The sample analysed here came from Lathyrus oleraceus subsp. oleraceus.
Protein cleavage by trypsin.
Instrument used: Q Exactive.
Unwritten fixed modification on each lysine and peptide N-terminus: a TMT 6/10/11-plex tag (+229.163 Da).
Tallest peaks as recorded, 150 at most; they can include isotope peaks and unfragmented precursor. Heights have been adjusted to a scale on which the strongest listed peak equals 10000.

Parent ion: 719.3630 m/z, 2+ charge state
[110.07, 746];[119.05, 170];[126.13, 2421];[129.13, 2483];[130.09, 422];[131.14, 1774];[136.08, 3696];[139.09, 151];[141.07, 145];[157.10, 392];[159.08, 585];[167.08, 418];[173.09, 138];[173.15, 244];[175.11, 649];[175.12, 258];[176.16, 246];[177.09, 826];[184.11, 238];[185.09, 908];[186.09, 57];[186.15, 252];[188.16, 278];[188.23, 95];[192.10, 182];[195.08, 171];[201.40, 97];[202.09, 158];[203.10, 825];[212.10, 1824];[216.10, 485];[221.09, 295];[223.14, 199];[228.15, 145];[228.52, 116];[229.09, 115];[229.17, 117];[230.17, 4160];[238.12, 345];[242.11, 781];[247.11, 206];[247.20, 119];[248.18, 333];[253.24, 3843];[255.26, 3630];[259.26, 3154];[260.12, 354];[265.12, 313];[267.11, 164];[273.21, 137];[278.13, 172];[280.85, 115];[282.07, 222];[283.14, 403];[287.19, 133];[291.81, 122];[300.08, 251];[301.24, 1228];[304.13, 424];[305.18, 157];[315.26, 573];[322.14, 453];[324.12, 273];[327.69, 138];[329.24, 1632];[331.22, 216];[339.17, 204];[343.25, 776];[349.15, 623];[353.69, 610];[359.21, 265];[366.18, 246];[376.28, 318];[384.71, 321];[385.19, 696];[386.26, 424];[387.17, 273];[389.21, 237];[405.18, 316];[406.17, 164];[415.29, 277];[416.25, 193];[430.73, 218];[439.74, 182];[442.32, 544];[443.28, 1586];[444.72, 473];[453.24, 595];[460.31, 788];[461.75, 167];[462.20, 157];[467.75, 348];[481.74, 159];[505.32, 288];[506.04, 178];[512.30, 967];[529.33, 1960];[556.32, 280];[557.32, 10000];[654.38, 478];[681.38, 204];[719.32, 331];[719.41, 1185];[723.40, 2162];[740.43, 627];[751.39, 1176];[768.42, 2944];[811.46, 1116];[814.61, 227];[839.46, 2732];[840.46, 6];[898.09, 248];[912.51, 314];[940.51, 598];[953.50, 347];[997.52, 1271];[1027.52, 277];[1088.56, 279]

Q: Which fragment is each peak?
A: y2 177.09 | y3 278.13 | b1 329.24 | b2 386.26 | b3 443.28 | b4 557.32 | b5 654.38 | b6 768.42 | b7 839.46 | b8 940.51 | b9 997.52 | y2-H2O 159.08 | y3-H2O 260.12 | b6-NH3 751.39 | a1 301.24 | a3 415.29 | a4 529.33 | a6 740.43 | a7 811.46 | a8 912.51 | int GGN 229.09 | int PNA 283.14 | int TGY-H2O 304.13 | int TGY 322.14 | imm Y 136.08 | tag ion 230.17 | reporter 126.13 | reporter 129.13 | reporter 131.14 | b7+i 840.46

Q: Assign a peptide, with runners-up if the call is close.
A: VGGNPNATGYTTG (confidence 0.99)

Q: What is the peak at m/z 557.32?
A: The signal at m/z 557.32 corresponds to b4, namely the first 4 residues (VGGN), charge 1+.